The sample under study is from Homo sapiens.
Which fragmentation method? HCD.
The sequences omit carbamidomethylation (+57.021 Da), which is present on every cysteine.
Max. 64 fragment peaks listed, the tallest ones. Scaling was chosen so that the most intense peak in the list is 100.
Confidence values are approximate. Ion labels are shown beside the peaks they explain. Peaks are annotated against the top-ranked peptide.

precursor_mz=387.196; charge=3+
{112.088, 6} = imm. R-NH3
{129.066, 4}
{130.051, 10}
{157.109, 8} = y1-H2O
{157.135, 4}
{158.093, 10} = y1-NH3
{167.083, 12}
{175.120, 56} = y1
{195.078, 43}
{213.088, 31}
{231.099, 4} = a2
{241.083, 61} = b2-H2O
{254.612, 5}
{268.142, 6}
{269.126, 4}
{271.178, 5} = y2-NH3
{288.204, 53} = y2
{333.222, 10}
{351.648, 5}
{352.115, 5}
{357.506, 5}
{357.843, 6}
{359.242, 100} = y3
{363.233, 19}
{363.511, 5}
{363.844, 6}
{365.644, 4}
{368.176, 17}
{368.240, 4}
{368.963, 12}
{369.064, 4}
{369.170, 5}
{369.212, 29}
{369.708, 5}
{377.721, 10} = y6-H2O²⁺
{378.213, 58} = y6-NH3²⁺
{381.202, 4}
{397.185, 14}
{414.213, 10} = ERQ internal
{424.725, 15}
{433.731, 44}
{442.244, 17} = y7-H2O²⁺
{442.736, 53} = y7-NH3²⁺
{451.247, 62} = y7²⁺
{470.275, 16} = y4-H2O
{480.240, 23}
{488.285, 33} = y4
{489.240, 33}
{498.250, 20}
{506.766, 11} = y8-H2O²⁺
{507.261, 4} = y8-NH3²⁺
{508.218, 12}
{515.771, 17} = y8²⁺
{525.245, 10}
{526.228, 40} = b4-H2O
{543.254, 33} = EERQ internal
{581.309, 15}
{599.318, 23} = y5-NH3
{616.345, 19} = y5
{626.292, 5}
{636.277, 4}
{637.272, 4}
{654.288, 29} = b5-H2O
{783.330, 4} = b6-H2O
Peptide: EEERQEALR (high, 85%) / EQ(+0.98)ERQEALR (very low, 5%)
Chemical formula: C46H78N16O19 | Theoretical neutral mass: 1158.5629 Da | Share of listed intensity explained: 62% | Cleavages seen: 7 of 8 | Order not fixed by the main ion series: E3-R4